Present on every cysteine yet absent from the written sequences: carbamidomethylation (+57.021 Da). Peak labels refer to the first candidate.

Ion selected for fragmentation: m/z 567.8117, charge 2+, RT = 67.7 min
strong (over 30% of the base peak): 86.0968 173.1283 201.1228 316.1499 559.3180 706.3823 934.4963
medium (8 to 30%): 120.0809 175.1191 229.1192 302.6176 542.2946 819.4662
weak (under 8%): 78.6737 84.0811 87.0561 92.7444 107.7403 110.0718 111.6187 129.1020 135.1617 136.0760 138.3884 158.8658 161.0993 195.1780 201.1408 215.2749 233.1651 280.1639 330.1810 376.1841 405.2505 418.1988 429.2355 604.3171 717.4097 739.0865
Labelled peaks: immonium L/I (86.0968); immonium F (120.0809); a2 (173.1283); y1 (175.1191); b2 (201.1228); internal LD (229.1192); y5++ (280.1639); b3 (316.1499); internal DLF (376.1841); b4 (429.2355); y5-NH3 (542.2946); y5 (559.3180); y6 (706.3823); y7 (819.4662); y8 (934.4963)
Ranking:
* SLDLFPSSLR: firm
Molecular formula: C51H83N13O16
Precursor mass error: +0.7 ppm
Share of listed intensity explained: 82%
Taxon: Aspergillus brasiliensis

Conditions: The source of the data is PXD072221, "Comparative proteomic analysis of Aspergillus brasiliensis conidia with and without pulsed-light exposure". Taxonomy: Aspergillus brasiliensis CBS 101740. Sample details: strain: CBS 101740; material: conidia; treatment: pulsed light; dose: 1.24 J/cm2. Digestion protease: trypsin. Instrument used: Q Exactive HF.